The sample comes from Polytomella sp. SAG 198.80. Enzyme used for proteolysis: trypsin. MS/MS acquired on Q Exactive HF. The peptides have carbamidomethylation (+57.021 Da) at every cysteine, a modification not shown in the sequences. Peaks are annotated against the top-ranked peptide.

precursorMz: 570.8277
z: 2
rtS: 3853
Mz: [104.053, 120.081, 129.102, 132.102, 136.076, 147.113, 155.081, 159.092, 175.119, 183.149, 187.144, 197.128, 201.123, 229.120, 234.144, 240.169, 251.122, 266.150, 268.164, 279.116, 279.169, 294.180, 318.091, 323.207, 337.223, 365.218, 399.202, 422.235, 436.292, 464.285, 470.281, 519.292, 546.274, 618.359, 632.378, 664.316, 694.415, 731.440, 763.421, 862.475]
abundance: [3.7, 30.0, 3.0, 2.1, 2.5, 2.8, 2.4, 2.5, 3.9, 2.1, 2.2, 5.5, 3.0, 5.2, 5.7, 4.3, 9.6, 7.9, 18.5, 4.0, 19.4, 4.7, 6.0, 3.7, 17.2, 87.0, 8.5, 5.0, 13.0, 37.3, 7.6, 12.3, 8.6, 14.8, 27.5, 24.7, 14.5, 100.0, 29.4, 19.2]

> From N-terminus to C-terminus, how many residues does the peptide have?
11 amino acid residues.

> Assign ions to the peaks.
104.053: immonium M | 120.081: immonium F | 132.102: y(1) | 155.081: int(PG) | 197.128: b(2) | 251.122: int(MF-CO) | 266.150: int(PPA) | 268.164: int(PAV) | 279.116: int(MF) | 279.169: y(2) | 294.180: b(3) | 337.223: a(4) | 365.218: b(4) | 399.202: int(PGIM) | 436.292: a(5) | 464.285: b(5) | 519.292: int(PPAVPG) | 546.274: int(PGIMF) | 618.359: b(7) | 731.440: b(8) | 862.475: b(9)

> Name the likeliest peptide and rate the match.
VPPAVPGIMFL (98%)

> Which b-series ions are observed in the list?
b2, b3, b4, b5, b7, b8 and b9.

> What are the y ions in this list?
y1 and y2.

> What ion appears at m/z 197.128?
The peak at m/z 197.128 is assigned to b(2), which represents the first 2 residues (VP), charge 1+.

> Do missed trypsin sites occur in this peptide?
Zero.